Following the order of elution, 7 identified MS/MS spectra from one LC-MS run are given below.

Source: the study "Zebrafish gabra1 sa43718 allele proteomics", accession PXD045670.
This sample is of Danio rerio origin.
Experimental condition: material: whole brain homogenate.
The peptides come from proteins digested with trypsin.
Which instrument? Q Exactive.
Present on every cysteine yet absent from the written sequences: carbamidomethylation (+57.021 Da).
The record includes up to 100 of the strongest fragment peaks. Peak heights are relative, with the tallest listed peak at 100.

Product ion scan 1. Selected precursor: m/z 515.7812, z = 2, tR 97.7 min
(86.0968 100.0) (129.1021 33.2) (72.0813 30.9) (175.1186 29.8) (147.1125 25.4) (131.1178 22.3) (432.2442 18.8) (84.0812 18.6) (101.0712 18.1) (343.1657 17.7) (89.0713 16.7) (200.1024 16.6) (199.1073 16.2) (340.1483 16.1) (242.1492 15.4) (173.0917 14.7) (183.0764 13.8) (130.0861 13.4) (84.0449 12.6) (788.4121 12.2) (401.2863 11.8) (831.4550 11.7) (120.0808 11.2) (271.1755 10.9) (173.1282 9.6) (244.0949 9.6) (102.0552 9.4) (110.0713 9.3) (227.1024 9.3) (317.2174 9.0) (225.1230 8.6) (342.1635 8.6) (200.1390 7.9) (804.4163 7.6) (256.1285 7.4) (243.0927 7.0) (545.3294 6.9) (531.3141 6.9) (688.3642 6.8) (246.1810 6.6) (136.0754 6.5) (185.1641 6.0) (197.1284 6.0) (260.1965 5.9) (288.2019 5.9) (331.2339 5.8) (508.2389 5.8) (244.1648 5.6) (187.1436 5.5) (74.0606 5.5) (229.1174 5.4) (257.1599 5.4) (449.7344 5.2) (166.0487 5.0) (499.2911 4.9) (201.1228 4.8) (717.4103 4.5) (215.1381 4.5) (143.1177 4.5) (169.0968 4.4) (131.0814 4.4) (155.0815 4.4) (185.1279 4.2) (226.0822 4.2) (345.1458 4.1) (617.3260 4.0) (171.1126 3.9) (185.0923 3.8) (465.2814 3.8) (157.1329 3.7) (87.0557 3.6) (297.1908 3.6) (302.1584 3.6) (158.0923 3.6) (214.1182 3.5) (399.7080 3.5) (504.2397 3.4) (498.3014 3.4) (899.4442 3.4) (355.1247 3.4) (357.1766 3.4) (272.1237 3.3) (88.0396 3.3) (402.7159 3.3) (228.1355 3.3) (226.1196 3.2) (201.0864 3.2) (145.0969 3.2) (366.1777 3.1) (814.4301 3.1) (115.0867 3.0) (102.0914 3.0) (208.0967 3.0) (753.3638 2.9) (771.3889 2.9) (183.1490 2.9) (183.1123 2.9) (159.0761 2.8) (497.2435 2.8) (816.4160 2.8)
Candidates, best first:
1) AQNSVAEALK 99%
Mods: none
Bonds covered: 6 of 9
Interpreted peaks: immonium V 72.0813; immonium E-H2O 84.0449; immonium K-NH3 84.0812; immonium L/I 86.0968; immonium N 87.0557; immonium Q 101.0712; immonium E 102.0552; y1-H2O+ 129.1021; y1-NH3+ 130.0861; y1+ 147.1125; b2-NH3+ 183.0764; b2+ 200.1024; y2+ 260.1965; int. AEA 272.1237; y3+ 331.2339; y5+ 531.3141; y7+ 717.4103; y8-NH3+ 814.4301; y8+ 831.4550

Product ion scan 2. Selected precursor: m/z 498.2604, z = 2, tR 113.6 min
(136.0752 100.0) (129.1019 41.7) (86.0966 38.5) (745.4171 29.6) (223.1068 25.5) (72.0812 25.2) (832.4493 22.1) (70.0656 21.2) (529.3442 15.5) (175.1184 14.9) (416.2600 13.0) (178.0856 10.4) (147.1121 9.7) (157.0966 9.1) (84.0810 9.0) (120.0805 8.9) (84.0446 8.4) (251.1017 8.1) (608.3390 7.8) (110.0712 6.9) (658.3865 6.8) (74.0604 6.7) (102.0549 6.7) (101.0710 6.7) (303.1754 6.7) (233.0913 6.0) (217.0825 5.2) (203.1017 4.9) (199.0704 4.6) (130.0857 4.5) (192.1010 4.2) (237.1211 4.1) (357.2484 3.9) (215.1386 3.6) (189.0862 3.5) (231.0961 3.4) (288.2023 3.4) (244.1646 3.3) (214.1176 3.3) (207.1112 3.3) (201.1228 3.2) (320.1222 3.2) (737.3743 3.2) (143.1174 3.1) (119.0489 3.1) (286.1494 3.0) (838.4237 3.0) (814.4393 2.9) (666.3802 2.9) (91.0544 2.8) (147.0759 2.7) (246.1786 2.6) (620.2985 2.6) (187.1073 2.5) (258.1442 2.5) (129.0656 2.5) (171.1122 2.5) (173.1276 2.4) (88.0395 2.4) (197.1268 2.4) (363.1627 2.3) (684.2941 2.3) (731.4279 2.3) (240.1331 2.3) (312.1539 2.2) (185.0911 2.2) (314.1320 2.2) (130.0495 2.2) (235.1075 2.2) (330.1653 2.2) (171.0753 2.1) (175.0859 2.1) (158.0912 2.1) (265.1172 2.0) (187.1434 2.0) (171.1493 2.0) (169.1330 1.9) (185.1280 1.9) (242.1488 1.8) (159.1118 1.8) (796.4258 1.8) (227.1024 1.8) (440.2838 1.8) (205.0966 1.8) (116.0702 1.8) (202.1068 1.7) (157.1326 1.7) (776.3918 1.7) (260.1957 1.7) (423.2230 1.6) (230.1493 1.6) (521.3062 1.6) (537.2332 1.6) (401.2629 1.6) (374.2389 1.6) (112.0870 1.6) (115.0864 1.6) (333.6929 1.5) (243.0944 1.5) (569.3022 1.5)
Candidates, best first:
1) YSSELLQR 99%
Mods: none
Bonds covered: 7 of 7
Interpreted peaks: immonium E-H2O 84.0446; immonium L/I 86.0966; immonium Q 101.0710; immonium E 102.0549; immonium R-NH3 112.0870; immonium Y 136.0752; y1-NH3+ 158.0912; y1+ 175.1184; int. SE-CO 189.0862; int. SE-H2O 199.0704; int. SE 217.0825; a2+ 223.1068; b2-H2O+ 233.0913; int. LQ 242.1488; b2+ 251.1017; y2-NH3+ 286.1494; y2+ 303.1754; int. SEL-H2O 312.1539; b3-H2O+ 320.1222; int. SEL 330.1653; y3+ 416.2600; y4+ 529.3442; y5+ 658.3865; y6+ 745.4171; y7-H2O+ 814.4393; y7+ 832.4493

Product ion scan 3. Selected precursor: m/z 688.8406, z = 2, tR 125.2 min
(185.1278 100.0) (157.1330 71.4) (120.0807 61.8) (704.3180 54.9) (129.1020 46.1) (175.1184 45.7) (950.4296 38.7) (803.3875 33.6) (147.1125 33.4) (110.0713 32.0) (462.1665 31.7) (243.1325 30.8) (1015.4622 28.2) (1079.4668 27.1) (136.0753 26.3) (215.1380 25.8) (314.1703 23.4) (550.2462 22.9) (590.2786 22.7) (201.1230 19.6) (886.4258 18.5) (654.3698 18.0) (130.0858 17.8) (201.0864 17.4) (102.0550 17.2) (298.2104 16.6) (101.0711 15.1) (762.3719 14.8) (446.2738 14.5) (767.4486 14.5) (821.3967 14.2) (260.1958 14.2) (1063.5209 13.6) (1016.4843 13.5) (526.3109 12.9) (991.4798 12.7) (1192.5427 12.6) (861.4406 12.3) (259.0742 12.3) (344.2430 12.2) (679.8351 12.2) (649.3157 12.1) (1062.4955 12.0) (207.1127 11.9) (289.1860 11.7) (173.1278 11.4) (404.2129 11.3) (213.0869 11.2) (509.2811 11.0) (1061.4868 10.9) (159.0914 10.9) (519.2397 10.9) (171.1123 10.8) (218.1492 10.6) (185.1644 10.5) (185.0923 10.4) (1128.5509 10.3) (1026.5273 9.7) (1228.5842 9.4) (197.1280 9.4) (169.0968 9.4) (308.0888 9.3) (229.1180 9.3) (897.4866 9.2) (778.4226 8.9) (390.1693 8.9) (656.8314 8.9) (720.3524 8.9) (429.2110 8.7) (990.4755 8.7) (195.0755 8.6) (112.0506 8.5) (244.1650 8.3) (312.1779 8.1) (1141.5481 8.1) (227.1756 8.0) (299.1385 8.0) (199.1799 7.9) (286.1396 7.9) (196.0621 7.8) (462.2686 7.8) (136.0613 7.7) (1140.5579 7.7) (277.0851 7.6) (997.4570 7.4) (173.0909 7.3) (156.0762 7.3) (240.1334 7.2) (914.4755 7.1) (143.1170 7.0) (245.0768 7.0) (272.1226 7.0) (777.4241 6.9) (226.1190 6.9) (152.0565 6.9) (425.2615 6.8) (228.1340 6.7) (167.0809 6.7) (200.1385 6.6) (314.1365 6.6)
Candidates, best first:
1) ALIEM(ox)VNADDAAK 99%
Mods: oxidation on M5
Bonds covered: 11 of 12
Interpreted peaks: immonium E 102.0550; y1-H2O+ 129.1020; y1-NH3+ 130.0858; y1+ 147.1125; a2+ 157.1330; b2+ 185.1278; y2-H2O+ 200.1385; y2-NH3+ 201.1230; y2+ 218.1492; y3+ 289.1860; b3+ 298.2104; int. IEM(ox) 390.1693; y4+ 404.2129; y5+ 519.2397; y6+ 590.2786; precursor-H2O++ 679.8351; y7+ 704.3180; y8+ 803.3875; y9-CH4SO+ 886.4258; y9+ 950.4296; y10-CH4SO+ 1015.4622; y10+ 1079.4668; y11-CH4SO+ 1128.5509; y11+ 1192.5427
Further peaks fit a co-eluting peptide: FSDEELQTLHR, charge 2, m/z 687.84; its peaks: y1+ 175.1184; y2+ 312.1779; y3+ 425.2615; y4+ 526.3109; y5+ 654.3698; y6+ 767.4486; y9+ 1140.5579

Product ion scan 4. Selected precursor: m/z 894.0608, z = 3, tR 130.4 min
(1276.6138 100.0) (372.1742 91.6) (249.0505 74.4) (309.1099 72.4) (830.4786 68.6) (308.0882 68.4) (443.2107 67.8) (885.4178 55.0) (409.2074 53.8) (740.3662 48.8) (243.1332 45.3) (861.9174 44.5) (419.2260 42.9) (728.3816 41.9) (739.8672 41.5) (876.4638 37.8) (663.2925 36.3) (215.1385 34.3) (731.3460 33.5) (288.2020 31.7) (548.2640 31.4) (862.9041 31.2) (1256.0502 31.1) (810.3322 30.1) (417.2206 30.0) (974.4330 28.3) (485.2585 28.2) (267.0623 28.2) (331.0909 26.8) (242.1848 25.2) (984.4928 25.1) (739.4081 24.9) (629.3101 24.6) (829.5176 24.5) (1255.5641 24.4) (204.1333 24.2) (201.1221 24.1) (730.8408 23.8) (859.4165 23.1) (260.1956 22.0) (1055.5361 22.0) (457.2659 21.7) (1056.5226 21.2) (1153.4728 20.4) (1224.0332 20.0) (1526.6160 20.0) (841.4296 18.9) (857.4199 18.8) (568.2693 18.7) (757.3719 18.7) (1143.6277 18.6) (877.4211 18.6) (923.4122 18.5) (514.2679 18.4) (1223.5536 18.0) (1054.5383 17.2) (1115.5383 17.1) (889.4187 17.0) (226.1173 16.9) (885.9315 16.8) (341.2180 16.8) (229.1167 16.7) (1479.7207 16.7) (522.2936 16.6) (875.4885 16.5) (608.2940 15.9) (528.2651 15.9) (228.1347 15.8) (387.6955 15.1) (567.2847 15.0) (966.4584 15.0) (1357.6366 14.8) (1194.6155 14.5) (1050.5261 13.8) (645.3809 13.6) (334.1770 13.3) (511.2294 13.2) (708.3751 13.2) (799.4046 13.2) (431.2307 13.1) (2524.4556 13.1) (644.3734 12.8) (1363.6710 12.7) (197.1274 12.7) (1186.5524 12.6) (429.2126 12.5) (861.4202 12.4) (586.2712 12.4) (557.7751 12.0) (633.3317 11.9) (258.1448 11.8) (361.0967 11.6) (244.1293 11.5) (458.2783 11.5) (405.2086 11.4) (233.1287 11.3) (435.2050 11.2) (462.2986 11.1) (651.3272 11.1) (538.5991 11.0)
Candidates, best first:
1) VAPYRPDQQVEEDDDLM(ox)DESQGK 90%
Mods: oxidation on M17
Bonds covered: 10 of 22
Interpreted peaks: y2+ 204.1333; b6-NH3++ 334.1770; y4+ 419.2260; b4+ 431.2307; b9++ 528.2651; y5+ 548.2640; y6+ 663.2925; b7+ 799.4046; y7+ 810.3322; y8-CH4SO+ 859.4165; y8+ 923.4122; b9+ 1055.5361; y10+ 1153.4728

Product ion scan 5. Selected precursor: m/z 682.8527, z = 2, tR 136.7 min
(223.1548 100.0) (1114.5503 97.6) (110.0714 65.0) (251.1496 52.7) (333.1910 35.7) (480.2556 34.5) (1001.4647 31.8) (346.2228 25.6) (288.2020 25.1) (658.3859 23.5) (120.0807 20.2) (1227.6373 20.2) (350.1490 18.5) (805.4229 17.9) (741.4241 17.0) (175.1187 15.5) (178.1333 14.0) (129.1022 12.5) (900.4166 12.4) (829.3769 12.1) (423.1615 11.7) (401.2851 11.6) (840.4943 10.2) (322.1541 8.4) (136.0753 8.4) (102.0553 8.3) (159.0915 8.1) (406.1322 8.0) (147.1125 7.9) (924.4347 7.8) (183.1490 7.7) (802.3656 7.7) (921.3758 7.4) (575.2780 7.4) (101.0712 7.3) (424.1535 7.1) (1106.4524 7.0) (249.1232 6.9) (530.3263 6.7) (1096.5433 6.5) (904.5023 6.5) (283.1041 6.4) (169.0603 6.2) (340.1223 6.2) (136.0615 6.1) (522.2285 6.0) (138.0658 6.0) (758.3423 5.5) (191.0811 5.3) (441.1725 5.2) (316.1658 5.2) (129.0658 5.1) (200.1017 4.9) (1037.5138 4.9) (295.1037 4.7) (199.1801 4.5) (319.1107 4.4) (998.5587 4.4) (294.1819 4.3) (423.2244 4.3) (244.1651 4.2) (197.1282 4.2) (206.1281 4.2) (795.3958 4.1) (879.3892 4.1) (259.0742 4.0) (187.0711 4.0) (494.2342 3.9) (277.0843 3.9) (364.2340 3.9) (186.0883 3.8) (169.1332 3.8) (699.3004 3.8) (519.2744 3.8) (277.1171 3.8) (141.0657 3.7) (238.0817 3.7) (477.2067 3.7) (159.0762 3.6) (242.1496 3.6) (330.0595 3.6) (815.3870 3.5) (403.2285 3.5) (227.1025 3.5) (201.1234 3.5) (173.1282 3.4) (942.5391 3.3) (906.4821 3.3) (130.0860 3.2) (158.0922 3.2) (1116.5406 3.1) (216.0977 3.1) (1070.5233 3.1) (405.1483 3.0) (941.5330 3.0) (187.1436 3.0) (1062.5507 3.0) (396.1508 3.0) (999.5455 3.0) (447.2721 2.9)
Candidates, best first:
1) HILTAAYDTGFR 99%
Mods: none
Bonds covered: 8 of 11
Interpreted peaks: immonium H 110.0714; immonium F 120.0807; immonium Y 136.0753; int. TG-H2O 141.0657; y1-NH3+ 158.0922; int. TG 159.0762; y1+ 175.1187; a2+ 223.1548; b2+ 251.1496; b3-H2O+ 346.2228; b3+ 364.2340; b4-H2O+ 447.2721; y4+ 480.2556; y6+ 758.3423; y7+ 829.3769; y8+ 900.4166; y9+ 1001.4647; y10-H2O+ 1096.5433; y10+ 1114.5503; y11+ 1227.6373

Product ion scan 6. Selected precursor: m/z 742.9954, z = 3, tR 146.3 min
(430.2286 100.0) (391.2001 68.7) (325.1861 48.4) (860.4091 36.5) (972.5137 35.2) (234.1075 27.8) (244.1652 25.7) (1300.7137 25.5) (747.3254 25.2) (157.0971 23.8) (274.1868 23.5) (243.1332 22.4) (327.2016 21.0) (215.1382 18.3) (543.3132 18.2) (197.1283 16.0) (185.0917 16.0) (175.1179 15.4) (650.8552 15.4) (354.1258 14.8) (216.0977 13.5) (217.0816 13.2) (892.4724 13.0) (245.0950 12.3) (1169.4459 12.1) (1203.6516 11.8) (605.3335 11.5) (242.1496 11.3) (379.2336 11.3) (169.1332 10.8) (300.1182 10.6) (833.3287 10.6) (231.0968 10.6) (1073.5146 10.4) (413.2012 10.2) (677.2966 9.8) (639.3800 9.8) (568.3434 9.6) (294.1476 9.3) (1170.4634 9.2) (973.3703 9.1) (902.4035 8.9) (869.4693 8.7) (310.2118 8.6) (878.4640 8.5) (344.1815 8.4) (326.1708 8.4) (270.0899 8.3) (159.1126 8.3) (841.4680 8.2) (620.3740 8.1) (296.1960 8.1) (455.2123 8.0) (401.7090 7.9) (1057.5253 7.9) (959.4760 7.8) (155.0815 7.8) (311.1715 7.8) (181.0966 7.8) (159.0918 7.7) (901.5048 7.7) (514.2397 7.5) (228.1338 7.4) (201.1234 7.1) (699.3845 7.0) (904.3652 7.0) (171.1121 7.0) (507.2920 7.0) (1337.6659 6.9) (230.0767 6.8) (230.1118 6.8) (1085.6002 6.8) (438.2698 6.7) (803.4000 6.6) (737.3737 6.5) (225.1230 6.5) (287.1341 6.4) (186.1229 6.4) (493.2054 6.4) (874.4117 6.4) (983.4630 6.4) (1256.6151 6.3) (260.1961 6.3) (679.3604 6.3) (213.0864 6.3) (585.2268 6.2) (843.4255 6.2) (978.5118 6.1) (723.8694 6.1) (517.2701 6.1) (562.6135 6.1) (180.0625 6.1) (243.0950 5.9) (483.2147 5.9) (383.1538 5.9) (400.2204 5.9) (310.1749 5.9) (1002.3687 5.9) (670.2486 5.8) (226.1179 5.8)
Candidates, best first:
1) M(ox)HGVDNYASYNVLDDQDVR 90%
Mods: oxidation on M1
Bonds covered: 10 of 18
Interpreted peaks: y1+ 175.1179; y2+ 274.1868; y4+ 517.2701; b6+ 670.2486; y6+ 747.3254; b7+ 833.3287; y7+ 860.4091; b8+ 904.3652; y8+ 959.4760; b9-H2O+ 973.3703; y9+ 1073.5146

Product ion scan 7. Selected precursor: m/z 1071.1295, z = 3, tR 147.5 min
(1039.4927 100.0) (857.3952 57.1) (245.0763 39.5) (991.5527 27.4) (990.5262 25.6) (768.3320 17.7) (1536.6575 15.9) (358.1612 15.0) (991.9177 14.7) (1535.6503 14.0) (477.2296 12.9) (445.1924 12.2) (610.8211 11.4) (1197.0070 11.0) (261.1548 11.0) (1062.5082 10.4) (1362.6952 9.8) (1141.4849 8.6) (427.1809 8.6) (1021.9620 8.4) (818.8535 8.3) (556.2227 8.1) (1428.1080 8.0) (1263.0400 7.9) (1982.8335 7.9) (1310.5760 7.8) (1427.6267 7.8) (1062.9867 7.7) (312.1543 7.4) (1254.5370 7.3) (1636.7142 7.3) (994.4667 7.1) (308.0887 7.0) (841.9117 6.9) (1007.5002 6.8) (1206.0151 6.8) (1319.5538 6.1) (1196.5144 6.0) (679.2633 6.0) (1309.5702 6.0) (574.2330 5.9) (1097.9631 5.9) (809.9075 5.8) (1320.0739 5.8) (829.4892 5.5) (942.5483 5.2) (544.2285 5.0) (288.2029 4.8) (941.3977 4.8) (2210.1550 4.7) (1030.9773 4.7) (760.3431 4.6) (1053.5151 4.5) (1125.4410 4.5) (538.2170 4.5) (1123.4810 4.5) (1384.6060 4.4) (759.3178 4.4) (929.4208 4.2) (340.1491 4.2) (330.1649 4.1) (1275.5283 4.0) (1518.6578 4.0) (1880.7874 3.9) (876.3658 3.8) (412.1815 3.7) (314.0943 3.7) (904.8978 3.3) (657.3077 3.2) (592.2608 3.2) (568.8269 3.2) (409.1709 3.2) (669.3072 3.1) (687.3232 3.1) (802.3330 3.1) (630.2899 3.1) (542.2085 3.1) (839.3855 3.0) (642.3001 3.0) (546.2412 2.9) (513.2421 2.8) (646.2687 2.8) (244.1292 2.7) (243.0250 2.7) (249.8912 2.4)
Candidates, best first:
1) DELSELDQSNVTEDTPEGEEHPPADSENK 99%
Mods: none
Bonds covered: 20 of 28
Interpreted peaks: y2-NH3+ 244.1292; b2+ 245.0763; y2+ 261.1548; a3+ 330.1649; b3-H2O+ 340.1491; b3+ 358.1612; b4-H2O+ 427.1809; b4+ 445.1924; y4+ 477.2296; int. PEGEE 542.2085; a5+ 546.2412; b5-H2O+ 556.2227; b5+ 574.2330; y5+ 592.2608; y6-NH3+ 646.2687; b6-H2O+ 669.3072; int. PEGEEH 679.2633; b6+ 687.3232; y14-H2O++ 759.3178; y7+ 760.3431; y14++ 768.3320; b7+ 802.3330; y15++ 818.8535; y8-H2O+ 839.3855; y8+ 857.3952; y16++ 876.3658; y9+ 994.4667; y20++ 1097.9631; y10+ 1123.4810; y21++ 1141.4849; y22-H2O++ 1196.5144; y22-NH3++ 1197.0070; y23-NH3++ 1254.5370; y23++ 1263.0400; y12+ 1309.5702; b24++ 1310.5760; y24++ 1319.5538; y26++ 1427.6267; y14-NH3+ 1518.6578; y14+ 1535.6503; y14+ iso1 1536.6575; y15+ 1636.7142; y17+ 1880.7874